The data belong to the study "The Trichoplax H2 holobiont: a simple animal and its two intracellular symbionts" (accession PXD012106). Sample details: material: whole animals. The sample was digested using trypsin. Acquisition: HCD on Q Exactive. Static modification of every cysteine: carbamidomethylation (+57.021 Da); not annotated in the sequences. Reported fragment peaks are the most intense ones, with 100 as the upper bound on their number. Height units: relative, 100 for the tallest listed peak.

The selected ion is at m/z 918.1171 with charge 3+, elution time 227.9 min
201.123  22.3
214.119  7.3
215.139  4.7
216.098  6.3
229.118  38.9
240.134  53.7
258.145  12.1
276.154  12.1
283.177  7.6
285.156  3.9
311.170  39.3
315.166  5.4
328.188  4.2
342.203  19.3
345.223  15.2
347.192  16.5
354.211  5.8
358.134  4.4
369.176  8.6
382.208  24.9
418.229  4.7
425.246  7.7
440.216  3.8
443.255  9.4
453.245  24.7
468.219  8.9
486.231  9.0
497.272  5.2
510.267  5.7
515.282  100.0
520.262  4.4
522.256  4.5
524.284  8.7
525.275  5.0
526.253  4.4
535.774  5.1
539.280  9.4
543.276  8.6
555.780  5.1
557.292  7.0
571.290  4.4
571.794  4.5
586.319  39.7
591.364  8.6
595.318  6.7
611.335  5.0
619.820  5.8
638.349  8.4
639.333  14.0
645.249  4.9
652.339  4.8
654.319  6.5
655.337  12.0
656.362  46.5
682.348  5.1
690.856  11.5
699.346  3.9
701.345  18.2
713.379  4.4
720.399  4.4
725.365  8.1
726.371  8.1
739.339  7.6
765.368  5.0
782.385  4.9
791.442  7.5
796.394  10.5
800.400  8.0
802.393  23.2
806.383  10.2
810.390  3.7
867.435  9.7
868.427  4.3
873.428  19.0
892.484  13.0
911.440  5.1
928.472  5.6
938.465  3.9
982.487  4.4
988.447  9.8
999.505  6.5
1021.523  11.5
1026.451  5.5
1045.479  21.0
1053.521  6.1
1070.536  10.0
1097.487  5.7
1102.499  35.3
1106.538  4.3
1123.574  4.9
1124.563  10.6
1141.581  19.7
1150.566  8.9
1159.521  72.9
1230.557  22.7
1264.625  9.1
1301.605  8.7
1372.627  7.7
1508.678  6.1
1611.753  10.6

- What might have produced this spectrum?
  DLITNVGSGAAAAPAAAAAGGGDATDAPAAEK, near certain, 99%

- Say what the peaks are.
  a2+ (201.123); internal NV (214.119); internal IT (215.139); internal TN (216.098); b2+ (229.118); internal AAP (240.134); y5++ (258.145); y2+ (276.154); internal AAAA (285.156); internal AAAP (311.170); internal TNV (315.166); b3+ (342.203); y3+ (347.192); internal PAAE (369.176); internal PAAAA (382.208); y4+ (418.229); internal PAAAAA (453.245); y5-H2O+ (497.272); y5+ (515.282); b5-H2O+ (539.280); b5+ (557.292); y6+ (586.319); b6-H2O+ (638.349); b6-NH3+ (639.333); b6+ (656.362); y7+ (701.345); b7+ (713.379); y8+ (802.393); y19++ (806.383); y9+ (873.428); b10-NH3+ (911.440); b10+ (928.472); b11-NH3+ (982.487); y10+ (988.447); b11+ (999.505); y11+ (1045.479); b12-NH3+ (1053.521); b12+ (1070.536); y12+ (1102.499); b13-H2O+ (1123.574); b13-NH3+ (1124.563); b13+ (1141.581); y13+ (1159.521); y14+ (1230.557); y15+ (1301.605); y16+ (1372.627); y19+ (1611.753)

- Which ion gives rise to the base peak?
  The annotation at m/z 515.282 is y5+, which stands for the last 5 residues (PAAEK), charge 1+.

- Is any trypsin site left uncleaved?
  None were missed.